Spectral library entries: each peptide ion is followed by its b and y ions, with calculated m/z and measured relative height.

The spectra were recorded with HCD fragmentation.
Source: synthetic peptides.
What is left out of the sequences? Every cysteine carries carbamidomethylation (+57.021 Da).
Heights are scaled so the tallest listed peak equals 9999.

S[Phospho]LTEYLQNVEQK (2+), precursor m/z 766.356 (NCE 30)
-----
147.113=1700 y1
275.171=2700 y2
281.090=1700 b2
382.137=1999 b3
404.214=3798 y3
503.282=1500 y4
511.180=1000 b4
511.269=300 y8^2
617.325=4599 y5
626.314=600 y10^2
674.243=700 b5
745.384=6401 y6
858.468=9198 y7
1021.531=9999 y8
1150.574=5000 y9
1251.622=1899 y10
-----

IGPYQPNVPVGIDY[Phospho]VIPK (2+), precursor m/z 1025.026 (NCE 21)
-----
244.166=6298 y2
357.250=1000 y3
456.318=200 y4
559.287=7900 b5
699.348=600 y5
745.886=300 y13^2
770.383=700 b7
809.916=1400 y14^2
814.375=800 y6
869.452=7001 b8
939.974=5297 y16^2
968.484=1300 y17^2
984.480=1200 y8
1065.573=1200 b10
1180.601=8598 y10
1235.678=300 b12
1350.705=300 b13
1490.766=9999 y13
1692.803=500 b15
1805.887=2500 b16
-----

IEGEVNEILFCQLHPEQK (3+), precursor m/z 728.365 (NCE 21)
-----
243.134=4179 b2
300.155=298 b3
429.198=448 b4
501.267=895 y4
528.266=298 b5
593.787=298 y9^2
638.326=298 y5
650.329=448 y10^2
706.871=448 y11^2
771.393=448 y12^2
828.414=1642 y13^2
841.914=149 b14^2
877.948=1343 y14^2
879.468=298 y7
942.470=298 y15^2
970.980=9999 y16^2
1035.502=2536 y17^2
1186.567=298 y9
-----

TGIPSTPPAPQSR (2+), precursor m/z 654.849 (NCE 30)
-----
159.076=400 b2
262.151=100 y2
272.160=800 b3
328.180=300 y6^2
369.213=200 b4
376.706=7597 y7^2
427.230=1200 y8^2
487.262=900 y4
519.272=7299 y10^2
557.293=600 b6
558.299=400 y5
575.814=400 y11^2
655.352=2700 y6
752.405=9999 y7
853.453=1300 y8
940.485=1500 y9
1037.537=5497 y10
-----

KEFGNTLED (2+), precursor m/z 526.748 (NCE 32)
-----
134.045=7001 y1
258.145=666 b2
263.087=3000 y2
288.642=333 b5^2
339.166=1333 b6^2
376.171=333 y3
405.213=833 b3
460.230=167 b8^2
462.235=333 b4
576.278=1833 b5
677.325=9999 b6
790.409=6000 b7
919.452=1833 b8
-----

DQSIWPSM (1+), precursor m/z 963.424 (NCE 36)
-----
150.058=476 y1
237.090=2856 y2
244.093=8808 b2
331.125=7616 b3
334.143=9999 y3
444.209=1190 b4
520.222=5952 y4
630.288=4284 b5
-----

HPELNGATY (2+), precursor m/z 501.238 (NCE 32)
-----
182.081=9999 y1
235.119=3601 b2
283.129=5698 y2
296.148=600 b5^2
324.659=900 b6^2
360.177=100 b7^2
364.162=600 b3
410.701=700 b8^2
477.246=900 b4
591.289=800 b5
648.310=4799 b6
719.347=5297 b7
820.395=1500 b8
-----

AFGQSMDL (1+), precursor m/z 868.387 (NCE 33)
-----
219.113=9999 b2
247.129=4499 y2
276.134=3501 b3
378.169=1500 y3
404.193=1999 b4
465.201=1300 y4
491.225=2500 b5
593.260=700 y5
622.265=900 b6
737.292=800 b7
-----